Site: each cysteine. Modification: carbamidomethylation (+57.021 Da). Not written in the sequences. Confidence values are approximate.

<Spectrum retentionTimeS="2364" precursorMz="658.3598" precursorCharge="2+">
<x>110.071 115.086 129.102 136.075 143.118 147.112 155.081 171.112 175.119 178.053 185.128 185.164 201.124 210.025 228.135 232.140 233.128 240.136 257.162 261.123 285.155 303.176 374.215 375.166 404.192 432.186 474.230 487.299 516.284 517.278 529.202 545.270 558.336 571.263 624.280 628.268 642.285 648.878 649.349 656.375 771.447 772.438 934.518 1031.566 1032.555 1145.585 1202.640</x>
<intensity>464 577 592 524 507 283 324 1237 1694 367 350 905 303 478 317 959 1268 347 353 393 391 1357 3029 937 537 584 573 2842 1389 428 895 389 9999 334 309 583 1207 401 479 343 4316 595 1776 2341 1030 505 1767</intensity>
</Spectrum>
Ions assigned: 175.119 = y1 +R, 232.140 = y2 +G, 303.176 = y3 +A, 374.215 = y4 +A, 487.299 = y5 +L, 558.336 = y6 +A, 771.447 = y8 +NV, 934.518 = y9 +Y, 1031.566 = y10 +P, 516.284 = y10^2, 1202.640 = y13 +GGG, 171.112 = b2 +LG, 228.135 = b3 +G, 285.155 = b4 +G, 545.270 = b6 +PY, 642.285 = b7-17, 143.118 = a2, 257.162 = a4, 517.278 = a6, 649.349 = precursor-18^2, 155.081 = GP internal, 185.128 = AL internal, 233.128 = PY-28 internal, 261.123 = PY internal, 375.166 = PYN internal, 432.186 = GPYN internal, 136.075 = immonium Y
Potential peptides: {"LGGGPYNVALAAGR": "99%"}
Elemental formula: C58H94N18O17; Precursor error: +0.5 ppm; Intensity explained: 80%; Bonds covered: 12 of 13; From protein: Fructokinase (RAM_43265, A0A9R0P6G4); Protein positions: 33-46; Taxon: Amycolatopsis mediterranei; Precursor neutral mass: 1314.705 Da; Order taken from the database: N7-V8

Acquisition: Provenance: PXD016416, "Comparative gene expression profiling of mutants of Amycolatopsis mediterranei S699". The sample derives from Amycolatopsis mediterranei S699. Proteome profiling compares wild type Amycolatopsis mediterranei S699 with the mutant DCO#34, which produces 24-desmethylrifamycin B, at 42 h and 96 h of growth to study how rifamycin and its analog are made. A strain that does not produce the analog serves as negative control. The sample: material: cells. The proteins underwent trypsin digestion. Instrument | Q Exactive.